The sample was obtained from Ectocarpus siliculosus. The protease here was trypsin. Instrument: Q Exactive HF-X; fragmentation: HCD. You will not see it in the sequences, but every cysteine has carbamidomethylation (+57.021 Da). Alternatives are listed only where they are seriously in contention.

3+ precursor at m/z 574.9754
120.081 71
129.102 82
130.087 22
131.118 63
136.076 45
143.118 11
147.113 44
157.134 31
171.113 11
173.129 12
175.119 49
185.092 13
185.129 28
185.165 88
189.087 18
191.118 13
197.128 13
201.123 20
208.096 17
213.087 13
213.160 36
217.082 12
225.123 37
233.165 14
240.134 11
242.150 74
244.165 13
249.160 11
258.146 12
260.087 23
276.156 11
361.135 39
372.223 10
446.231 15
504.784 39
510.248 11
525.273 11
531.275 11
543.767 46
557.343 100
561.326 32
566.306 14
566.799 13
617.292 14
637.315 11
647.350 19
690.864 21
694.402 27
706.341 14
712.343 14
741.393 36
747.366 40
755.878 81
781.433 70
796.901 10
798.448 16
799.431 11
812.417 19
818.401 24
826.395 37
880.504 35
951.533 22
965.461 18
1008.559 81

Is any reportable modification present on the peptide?
No reportable modification.

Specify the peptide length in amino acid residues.
The peptide is 15 residues long.

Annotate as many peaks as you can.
{"120.081": "imm F", "129.102": "y1-H2O", "130.087": "y1-NH3", "147.113": "y1", "185.165": "a2", "213.160": "b2", "258.146": "y2-H2O", "276.156": "y2", "706.341": "y12^2", "712.343": "y6", "747.366": "y13-NH3^2", "755.878": "y13^2", "798.448": "b7", "812.417": "y14^2", "826.395": "y7"}

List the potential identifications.
VLVDRNTVNTTSFEK - 90%

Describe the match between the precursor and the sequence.
That is an error of +5.5 ppm, since the calculated m/z is 574.9722.